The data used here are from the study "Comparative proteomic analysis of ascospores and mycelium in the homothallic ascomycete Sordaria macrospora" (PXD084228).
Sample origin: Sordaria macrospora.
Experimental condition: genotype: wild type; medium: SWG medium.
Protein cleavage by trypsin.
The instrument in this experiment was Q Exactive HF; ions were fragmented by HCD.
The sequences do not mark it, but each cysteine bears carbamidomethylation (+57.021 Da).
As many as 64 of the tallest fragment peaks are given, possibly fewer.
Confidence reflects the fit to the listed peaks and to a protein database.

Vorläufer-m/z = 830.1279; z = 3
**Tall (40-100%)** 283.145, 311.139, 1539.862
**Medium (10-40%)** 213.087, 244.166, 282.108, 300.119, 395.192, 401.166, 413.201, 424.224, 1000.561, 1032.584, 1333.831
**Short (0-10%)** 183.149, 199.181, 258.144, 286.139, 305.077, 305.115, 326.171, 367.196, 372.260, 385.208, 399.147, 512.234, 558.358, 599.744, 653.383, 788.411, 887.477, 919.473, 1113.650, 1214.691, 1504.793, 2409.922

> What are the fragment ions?
213.087 (int PD), 244.166 (y2), 282.108 (int PDS-H2O), 283.145 (a2), 300.119 (int PDS), 311.139 (b2), 326.171 (int LPD), 372.260 (y3), 413.201 (int LPDS), 424.224 (b3), 558.358 (y5), 653.383 (int PLDTLL), 788.411 (y7), 887.477 (y8), 1000.561 (y9), 1113.650 (y10), 1214.691 (y11), 1539.862 (y14)

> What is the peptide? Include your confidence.
YFILPDSLPLDTLLVDDSVKPK 0.99

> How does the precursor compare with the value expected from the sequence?
The theoretical value, m/z 830.1244, yields a relative error of +4.3 ppm.

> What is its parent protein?
Small nuclear ribonucleoprotein Sm D1 (SMACR_00442, A0A8S8ZUI7), residues 67 to 88.

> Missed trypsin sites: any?
No, none.

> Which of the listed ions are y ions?
y2, y3, y5, y7, y8, y9, y10, y11 and y14.